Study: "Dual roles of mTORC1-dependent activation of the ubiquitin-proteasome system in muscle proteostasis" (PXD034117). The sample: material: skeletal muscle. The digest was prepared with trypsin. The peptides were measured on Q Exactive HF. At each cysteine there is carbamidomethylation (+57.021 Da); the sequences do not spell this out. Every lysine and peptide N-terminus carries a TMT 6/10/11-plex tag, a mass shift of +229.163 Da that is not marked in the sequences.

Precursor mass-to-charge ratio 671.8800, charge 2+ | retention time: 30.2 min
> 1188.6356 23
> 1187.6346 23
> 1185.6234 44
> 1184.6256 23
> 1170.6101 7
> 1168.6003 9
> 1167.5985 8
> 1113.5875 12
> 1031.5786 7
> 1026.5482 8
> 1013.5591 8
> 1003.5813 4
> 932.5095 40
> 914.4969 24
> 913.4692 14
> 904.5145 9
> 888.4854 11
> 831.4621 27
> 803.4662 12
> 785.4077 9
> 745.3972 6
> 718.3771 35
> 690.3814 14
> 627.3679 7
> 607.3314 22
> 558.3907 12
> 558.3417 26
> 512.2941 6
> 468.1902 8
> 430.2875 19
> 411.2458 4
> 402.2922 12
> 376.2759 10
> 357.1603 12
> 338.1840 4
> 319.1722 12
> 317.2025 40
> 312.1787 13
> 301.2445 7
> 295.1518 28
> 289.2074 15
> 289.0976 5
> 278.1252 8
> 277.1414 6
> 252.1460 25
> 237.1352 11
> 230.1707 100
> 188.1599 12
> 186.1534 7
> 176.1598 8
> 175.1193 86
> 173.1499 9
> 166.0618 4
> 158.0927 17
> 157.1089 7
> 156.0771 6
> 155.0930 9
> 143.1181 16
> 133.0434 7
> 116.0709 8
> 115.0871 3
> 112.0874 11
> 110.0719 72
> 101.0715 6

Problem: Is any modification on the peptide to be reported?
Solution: No reportable modification.

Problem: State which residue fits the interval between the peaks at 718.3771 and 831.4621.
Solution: Taking the difference yields 113.0850, in agreement with leucine or isoleucine (L/I), residue mass 113.0841.

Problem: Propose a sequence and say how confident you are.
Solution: SIQCLTVHR
Confidence: 0.99

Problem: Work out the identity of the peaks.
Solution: 230.17 cleaved tag, 175.12 y1, 110.07 immonium H, 932.51 b6, 317.20 b1, 718.38 b4, 295.15 y2-NH3, 831.46 b5, 558.34 b3, 914.50 b6-H2O, 430.29 b2, 158.09 y1-NH3, 289.21 a1, 690.38 a4, 913.47 y7, 312.18 y2, 803.47 a5, 402.29 a2, 112.09 immonium R-NH3, 237.14 internal VH, 785.41 y6, 904.51 a6, 1013.56 b7-H2O, 1026.55 y8, 1031.58 b7, 157.11 y1-H2O, 133.04 immonium C(cam), 101.07 immonium Q, 512.29 y4, 289.10 internal QC, 338.18 internal TVH, 1003.58 a7, 411.25 y3

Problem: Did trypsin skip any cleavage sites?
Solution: Missed cleavages: none.